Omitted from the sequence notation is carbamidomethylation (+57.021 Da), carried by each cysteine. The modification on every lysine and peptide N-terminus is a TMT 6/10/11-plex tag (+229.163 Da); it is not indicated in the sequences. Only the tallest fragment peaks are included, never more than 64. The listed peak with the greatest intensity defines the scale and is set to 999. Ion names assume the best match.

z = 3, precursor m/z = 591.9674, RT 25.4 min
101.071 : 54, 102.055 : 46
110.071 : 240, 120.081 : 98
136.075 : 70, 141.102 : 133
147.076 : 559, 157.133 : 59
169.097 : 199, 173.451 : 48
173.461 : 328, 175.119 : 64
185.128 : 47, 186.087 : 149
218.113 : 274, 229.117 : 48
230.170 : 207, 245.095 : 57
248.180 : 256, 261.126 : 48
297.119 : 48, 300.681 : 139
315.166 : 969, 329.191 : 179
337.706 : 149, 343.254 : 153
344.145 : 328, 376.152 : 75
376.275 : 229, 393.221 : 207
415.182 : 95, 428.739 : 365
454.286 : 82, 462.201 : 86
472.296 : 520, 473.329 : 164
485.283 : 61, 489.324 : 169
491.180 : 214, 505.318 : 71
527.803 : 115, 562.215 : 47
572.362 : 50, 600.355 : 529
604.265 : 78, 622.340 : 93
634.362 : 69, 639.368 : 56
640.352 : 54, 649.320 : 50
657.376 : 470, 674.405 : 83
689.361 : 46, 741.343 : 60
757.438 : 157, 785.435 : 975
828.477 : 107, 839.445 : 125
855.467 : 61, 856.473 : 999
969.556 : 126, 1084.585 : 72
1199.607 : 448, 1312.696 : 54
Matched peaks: y1 +Q at 147.076 | y2 +A at 218.113 | y3 +P at 315.166 | y4 +M[+15.9949] at 462.201 | b1 +L at 343.254 | b2 +E at 472.296 | b3 +Q at 600.355 | b4 +G at 657.376 | b5 +Q at 785.435 | b6 +A at 856.473 | b7 +I at 969.556 | b8 +D at 1084.585 | b9 +D at 1199.607 | b10 +L at 1312.696 | y7-CH4SO at 741.343 | b2-H2O at 454.286 | b4-H2O at 639.368 | b4-NH3 at 640.352 | b6-NH3 at 839.445 | a3 at 572.362 | a5 at 757.438 | a6 at 828.477 | PA-CO internal at 141.102 | AI-CO internal at 157.133 | PA internal at 169.097 | AI internal at 185.128 | QG internal at 186.087 | ID internal at 229.117 | M[+15.9949]P internal at 245.095 | LM[+15.9949] internal at 261.126 | IDD internal at 344.145 | DLM[+15.9949] internal at 376.152 | AIDD internal at 415.182 | DDLM[+15.9949] internal at 491.180 | Q immonium at 101.071 | E immonium at 102.055 | tag ion at 230.170
Interpretation: LEQGQAIDDLM[+15.9949]PAQ
ID confidence: almost certain, 99%
Modifications: oxidation on M11
Monoisotopic mass: 1772.8818 Da
Error: -0.8 ppm
Matched intensity: 71%
From protein: Creatine kinase B-type (CKB, P12277)
Organism: Homo sapiens
Precursor neutral mass: 1772.880 Da
Specificity: one end was not made by the enzyme
Stretches of unproven order: none

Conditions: Organism: Homo sapiens. The sample: material: sperm from semen; clinical group: normal. The proteins underwent trypsin digestion. The fragmentation method was HCD, and the measurements were made on Orbitrap Fusion.